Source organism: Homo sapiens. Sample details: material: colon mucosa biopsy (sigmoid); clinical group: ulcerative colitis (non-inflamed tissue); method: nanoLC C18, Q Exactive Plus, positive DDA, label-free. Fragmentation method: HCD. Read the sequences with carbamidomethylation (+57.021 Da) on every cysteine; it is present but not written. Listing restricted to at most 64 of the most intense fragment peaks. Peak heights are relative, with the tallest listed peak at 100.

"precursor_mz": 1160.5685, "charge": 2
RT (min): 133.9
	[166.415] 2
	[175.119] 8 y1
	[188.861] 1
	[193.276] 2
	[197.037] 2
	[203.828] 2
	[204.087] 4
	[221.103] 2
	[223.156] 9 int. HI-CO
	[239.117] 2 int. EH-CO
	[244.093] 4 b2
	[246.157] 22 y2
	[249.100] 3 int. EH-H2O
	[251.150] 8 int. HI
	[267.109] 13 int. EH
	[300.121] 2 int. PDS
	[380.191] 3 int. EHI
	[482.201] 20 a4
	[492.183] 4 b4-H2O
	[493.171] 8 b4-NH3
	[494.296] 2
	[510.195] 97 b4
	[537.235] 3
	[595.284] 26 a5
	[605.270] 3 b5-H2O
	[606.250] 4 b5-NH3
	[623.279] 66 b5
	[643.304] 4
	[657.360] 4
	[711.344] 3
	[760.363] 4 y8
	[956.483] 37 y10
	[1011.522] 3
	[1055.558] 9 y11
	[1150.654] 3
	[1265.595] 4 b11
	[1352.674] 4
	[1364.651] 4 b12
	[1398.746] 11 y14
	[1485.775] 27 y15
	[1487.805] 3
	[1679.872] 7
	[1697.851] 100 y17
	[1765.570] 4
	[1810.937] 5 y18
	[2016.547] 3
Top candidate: NEEHIPDSPFVVPVASPSGDAR
Chance of being right: 90%
Mods: none | Matched intensity: 90% | Bonds covered: 10 of 21 | Protein match: Filamin-A (FLNA, P21333) | Protein positions: 2312-2333 | Protein's organism: Homo sapiens